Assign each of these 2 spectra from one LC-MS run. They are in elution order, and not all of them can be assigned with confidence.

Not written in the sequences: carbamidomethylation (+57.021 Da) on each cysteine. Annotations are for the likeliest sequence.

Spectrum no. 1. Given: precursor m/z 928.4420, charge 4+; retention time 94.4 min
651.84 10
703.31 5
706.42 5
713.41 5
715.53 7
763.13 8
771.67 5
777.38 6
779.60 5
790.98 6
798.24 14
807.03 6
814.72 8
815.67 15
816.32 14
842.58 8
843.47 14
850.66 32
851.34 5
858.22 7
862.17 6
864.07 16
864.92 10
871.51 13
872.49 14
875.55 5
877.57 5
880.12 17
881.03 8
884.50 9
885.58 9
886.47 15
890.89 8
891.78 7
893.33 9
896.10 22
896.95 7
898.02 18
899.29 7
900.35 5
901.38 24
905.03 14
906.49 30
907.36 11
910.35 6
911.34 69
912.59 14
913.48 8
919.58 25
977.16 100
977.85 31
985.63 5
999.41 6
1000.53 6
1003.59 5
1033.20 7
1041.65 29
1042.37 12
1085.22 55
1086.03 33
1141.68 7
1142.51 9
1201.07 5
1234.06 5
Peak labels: 977.16 is y19++ | 1085.22 is y21++ | 1041.65 is y20++ | 919.58 is b17-H2O++ or y18-H2O++ | 880.12 is b16++ | 886.47 is b8 | 815.67 is b15++ | 905.03 is y26+++ | 843.47 is y16++ | 651.84 is y19+++ | 1141.68 is y22++ | 999.41 is b9
Candidate peptides:
1) LLDKDDSVIVEDSLSEPLGYCDGSGPEPHSPGGIR (0.90)

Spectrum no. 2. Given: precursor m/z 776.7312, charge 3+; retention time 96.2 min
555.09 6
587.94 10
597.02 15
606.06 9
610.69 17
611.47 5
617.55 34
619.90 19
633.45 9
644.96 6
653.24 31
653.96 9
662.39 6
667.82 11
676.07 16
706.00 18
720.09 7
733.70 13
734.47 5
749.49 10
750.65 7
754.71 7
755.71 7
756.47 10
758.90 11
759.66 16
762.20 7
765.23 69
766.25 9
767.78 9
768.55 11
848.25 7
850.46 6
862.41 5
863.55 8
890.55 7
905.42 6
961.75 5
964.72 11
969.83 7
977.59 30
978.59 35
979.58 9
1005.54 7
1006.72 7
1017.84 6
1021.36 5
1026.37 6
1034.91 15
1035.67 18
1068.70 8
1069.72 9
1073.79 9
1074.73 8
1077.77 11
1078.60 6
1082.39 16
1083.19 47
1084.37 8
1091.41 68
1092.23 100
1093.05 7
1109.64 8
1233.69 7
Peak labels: -
Candidate peptides: not identified

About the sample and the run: The sample comes from Mus musculus. The peptides come from proteins digested with trypsin. Recorded with CID fragmentation (instrument: LTQ Orbitrap Velos). Low-resolution MS/MS; allow 0.5 m/z on fragment masses.